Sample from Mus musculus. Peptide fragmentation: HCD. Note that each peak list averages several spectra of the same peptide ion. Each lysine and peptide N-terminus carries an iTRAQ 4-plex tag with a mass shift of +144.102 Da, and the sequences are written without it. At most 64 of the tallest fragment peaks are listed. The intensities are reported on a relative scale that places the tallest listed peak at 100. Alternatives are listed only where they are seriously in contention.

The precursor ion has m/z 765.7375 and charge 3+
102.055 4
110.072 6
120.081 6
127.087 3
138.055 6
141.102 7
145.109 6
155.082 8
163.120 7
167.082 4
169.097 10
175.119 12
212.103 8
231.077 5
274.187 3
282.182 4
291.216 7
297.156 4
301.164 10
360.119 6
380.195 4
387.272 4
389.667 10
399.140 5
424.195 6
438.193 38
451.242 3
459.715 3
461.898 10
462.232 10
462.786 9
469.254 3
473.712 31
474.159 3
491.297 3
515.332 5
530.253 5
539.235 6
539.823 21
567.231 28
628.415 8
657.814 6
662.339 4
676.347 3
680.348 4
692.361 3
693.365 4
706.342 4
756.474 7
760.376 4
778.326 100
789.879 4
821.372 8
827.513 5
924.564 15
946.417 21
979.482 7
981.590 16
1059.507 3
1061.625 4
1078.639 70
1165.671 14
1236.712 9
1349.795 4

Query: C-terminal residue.
Arginine, written R.

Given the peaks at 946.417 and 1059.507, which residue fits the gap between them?
The spacing comes out at 113.090. That corresponds to leucine or isoleucine (L/I), residue mass 113.084.

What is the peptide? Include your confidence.
SS[+79.9663]PAPNPALASPGPAQLQLVR - 90%; alternatively S[+79.9663]SPAPNPALASPGPAQLQLVR - 10%
Same sequence; the site is what is uncertain.

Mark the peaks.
[(175.12, "y1"), (274.19, "y2"), (387.27, "y3"), (515.33, "y4"), (628.42, "y5"), (756.47, "y6"), (827.51, "y7"), (924.56, "y8"), (462.79, "y8^2"), (981.59, "y9"), (491.30, "y9^2"), (1078.64, "y10"), (539.82, "y10^2"), (1165.67, "y11"), (1236.71, "y12"), (1349.80, "y13"), (399.14, "b2"), (567.23, "b4"), (778.33, "b6"), (946.42, "b8"), (1059.51, "b9"), (301.16, "b2-98"), (469.25, "b4-98"), (680.35, "b6-98"), (539.24, "a4"), (127.09, "internal PG-28"), (141.10, "internal PA-28"), (155.08, "internal PG"), (169.10, "internal PA"), (212.10, "internal PN"), (282.18, "internal PAL"), (297.16, "internal PAQ"), (380.20, "internal PAPN"), (145.11, "whole tag")]

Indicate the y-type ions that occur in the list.
y1, y2, y3, y4, y5, y6, y7, y8, y9, y10, y11, y12 and y13.

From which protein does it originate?
KN motif and ankyrin repeat domain-containing protein 3 (Kank3, Q9Z1P7), residues 166 to 186.